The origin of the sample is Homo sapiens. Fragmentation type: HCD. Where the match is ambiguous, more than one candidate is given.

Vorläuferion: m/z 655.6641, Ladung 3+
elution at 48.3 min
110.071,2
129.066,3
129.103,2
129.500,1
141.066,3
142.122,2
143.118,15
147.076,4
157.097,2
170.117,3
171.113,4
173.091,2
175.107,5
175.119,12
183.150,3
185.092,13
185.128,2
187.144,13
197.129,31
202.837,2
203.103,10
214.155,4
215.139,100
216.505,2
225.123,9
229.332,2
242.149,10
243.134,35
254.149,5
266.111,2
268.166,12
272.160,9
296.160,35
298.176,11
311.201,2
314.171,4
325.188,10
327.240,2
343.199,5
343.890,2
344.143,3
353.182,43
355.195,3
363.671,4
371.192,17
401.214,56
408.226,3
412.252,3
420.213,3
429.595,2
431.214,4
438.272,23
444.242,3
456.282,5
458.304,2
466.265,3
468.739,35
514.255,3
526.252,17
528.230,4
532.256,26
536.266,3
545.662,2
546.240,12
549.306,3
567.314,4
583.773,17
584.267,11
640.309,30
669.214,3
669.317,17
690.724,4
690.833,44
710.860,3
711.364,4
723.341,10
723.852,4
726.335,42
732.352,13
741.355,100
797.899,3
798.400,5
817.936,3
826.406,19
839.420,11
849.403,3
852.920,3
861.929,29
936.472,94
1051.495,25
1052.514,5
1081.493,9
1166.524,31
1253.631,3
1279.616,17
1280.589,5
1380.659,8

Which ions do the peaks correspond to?
110.071: imm(H), 129.066: int. AG, 143.118: int. GI-CO, 171.113: int. GI, 175.107: int. TT-CO, 175.119: y1, 185.092: int. TT-H2O, 185.128: int. LA, 203.103: int. TT, 215.139: a2, 225.123: b2-H2O, 242.149: int. LAG, 243.134: b2, 254.149: int. GIT-H2O, 268.166: int. PLG, 272.160: int. GIT, 296.160: b3-H2O, 314.171: b3, 343.199: a4, 344.143: int. LDD, 353.182: b4-H2O, 363.671: y6++, 371.192: b4, 401.214: y3, 420.213: y7++, 431.214: int. TTLD, 466.265: b5-H2O, 468.739: y8++, 526.252: y9++, 532.256: y4, 536.266: int. PLGHM, 567.314: b6-H2O, 583.773: y10++, 640.309: y11++, 669.317: y5, 690.833: y12++, 726.335: y6, 732.352: y13-H2O++, 741.355: y13++, 797.899: y14++, 798.400: y14++ 13C, 826.406: y15++, 839.420: y7, 852.920: y16-H2O++, 861.929: y16++, 936.472: y8, 1051.495: y9, 1166.524: y10, 1279.616: y11, 1380.659: y12

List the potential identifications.
1) ELAGITTLDDPLGHMPER 0.99

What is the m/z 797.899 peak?
m/z 797.899 is y14++: the last 14 residues (ITTLDDPLGHMPER), charge 2+.